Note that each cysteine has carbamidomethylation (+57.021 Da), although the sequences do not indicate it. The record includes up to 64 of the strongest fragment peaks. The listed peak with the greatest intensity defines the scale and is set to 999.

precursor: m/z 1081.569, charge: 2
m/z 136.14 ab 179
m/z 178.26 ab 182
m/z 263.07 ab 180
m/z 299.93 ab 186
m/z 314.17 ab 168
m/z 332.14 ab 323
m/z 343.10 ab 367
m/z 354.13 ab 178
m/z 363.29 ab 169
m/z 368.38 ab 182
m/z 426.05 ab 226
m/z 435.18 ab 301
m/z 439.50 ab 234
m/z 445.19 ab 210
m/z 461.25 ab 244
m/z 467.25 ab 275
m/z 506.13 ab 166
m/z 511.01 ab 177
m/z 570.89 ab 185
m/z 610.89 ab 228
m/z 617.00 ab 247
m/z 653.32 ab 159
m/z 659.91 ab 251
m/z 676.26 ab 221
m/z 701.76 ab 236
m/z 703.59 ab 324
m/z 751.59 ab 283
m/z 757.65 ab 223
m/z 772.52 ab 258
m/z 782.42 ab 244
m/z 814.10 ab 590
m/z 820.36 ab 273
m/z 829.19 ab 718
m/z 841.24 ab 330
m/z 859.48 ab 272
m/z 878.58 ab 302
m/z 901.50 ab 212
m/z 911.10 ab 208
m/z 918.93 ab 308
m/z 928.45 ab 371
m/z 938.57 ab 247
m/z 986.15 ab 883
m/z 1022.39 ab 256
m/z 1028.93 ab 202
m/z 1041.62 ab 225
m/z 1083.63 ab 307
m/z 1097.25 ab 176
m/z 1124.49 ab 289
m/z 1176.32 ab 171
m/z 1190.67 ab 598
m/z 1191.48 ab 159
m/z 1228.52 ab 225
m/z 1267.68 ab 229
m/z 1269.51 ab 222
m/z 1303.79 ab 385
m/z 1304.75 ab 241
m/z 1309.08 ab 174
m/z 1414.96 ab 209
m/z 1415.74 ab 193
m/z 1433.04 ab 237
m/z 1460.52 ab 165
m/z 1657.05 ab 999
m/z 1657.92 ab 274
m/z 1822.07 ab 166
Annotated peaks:
332.14 y3 +GQK
445.19 y4 +I
814.10 y8
928.45 y10 +GG
1190.67 y12 +YV
1303.79 y13 +L
1657.05 y17
829.19 y17++
343.10 b4
506.13 b5 +Y
859.48 b9
314.17 y3-H2O
841.24 b9-H2O
136.14 Y immonium
1191.48 y12 isotope
1304.75 y13 isotope
1657.92 y17 isotope
Candidates, best first:
#1 AAAEYPGAQLYVGGNAALIGQK (confidence 0.90)
PTMs: none; Chemical formula: C97H152N26O30; Calculated monoisotopic mass: 2161.1168 Da; Bonds covered: 8 of 21; Organism: Danio rerio; Neutral mass: 2161.123 Da; Order taken from the database: A1-E4, P6-Q9, Y11-V12, N15-L18, G20-K22

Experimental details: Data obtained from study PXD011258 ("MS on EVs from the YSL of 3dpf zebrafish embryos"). Species of origin: Danio rerio. Sample conditions: material: extracellular vesicles. Proteins were proteolysed with trypsin. Instrument: LTQ Orbitrap (fragmentation by HCD). Low-resolution MS/MS; allow 0.5 m/z on fragment masses.